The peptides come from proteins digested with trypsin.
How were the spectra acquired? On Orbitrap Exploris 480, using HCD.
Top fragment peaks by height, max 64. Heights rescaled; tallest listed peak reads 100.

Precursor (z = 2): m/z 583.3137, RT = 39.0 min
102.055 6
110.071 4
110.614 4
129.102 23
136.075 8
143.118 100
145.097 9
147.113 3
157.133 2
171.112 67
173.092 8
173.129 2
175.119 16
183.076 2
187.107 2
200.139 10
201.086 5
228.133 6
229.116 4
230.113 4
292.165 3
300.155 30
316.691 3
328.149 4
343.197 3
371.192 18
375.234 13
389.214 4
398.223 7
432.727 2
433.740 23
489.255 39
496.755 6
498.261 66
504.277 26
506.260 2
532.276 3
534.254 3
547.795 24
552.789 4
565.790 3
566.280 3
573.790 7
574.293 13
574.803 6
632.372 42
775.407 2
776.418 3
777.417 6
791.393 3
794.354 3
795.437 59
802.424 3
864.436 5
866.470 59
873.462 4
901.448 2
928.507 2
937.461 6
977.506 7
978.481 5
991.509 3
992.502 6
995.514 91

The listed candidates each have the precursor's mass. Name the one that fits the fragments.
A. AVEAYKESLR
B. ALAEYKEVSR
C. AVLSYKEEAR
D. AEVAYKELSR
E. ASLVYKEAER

A, AVEAYKESLR. Matched b and y ions: 18 for A, 3 for B, 6 for C, 16 for D and 4 for E.

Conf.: high
Identified fragments: 102.055 is imm E | 136.075 is imm Y | 143.118 is a2 | 171.112 is b2 | 173.092 is int(EA-CO) | 175.119 is y1 | 183.076 is int(EA-H2O) | 201.086 is int(EA) | 229.116 is int(VE) | 292.165 is int(YK) | 300.155 is b3 | 316.691 is y5++ | 343.197 is a4 | 371.192 is b4 | 375.234 is y3 | 389.214 is y6-H2O++ | 398.223 is y6++ | 433.740 is y7++ | 489.255 is y8-H2O++ | 498.261 is y8++ | 504.277 is y4 | 506.260 is a5 | 534.254 is b5 | 547.795 is y9++ | 574.803 is prec-NH3++ | 632.372 is y5 | 791.393 is b7 | 795.437 is y6 | 866.470 is y7 | 977.506 is y8-H2O | 978.481 is y8-NH3 | 991.509 is b9 | 995.514 is y8